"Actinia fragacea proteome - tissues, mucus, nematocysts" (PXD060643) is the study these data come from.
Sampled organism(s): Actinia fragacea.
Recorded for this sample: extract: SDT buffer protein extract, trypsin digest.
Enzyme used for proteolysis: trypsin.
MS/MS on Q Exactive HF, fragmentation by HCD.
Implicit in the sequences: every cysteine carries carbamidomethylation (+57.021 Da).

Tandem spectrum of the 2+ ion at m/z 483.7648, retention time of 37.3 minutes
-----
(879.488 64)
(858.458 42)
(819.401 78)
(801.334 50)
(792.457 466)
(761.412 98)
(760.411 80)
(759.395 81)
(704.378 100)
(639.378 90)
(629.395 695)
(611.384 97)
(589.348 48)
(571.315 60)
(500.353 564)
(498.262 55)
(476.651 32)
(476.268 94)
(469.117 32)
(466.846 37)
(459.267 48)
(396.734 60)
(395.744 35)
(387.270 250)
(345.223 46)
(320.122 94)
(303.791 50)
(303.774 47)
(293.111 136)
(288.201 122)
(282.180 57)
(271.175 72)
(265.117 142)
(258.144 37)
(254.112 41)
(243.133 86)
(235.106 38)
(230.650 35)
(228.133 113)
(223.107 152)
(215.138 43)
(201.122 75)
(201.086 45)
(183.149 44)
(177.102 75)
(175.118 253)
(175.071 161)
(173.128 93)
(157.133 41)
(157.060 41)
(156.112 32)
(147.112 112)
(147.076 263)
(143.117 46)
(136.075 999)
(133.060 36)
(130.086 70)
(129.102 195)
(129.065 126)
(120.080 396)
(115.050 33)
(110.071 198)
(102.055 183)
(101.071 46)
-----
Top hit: SSYELVIR
Confidence in the match: very strong, 99%
Next best: none found
PTMs: none
Elemental formula: C43H71N11O14
Intensity explained: 59%
Bond coverage: 7 of 7
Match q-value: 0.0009
Protein match: Protocadherin-like protein (LOC116305706, A0A6P8J133)
Measured neutral mass: 965.515 Da
Residues whose order the peaks leave open: none
Labelled peaks:
* 102.055 = Imm-E
* 136.075 = Imm-Y
* 147.076 = a2
* 157.060 = b2-H2O
* 175.071 = b2
* 175.118 = y1
* 215.138 = int EL-CO
* 243.133 = int EL
* 265.117 = int YE-CO
* 271.175 = y2-NH3
* 288.201 = y2
* 293.111 = int YE
* 320.122 = b3-H2O
* 387.270 = y3
* 396.734 = y6(2+)
* 500.353 = y4
* 611.384 = y5-H2O
* 629.395 = y5
* 792.457 = y6
* 879.488 = y7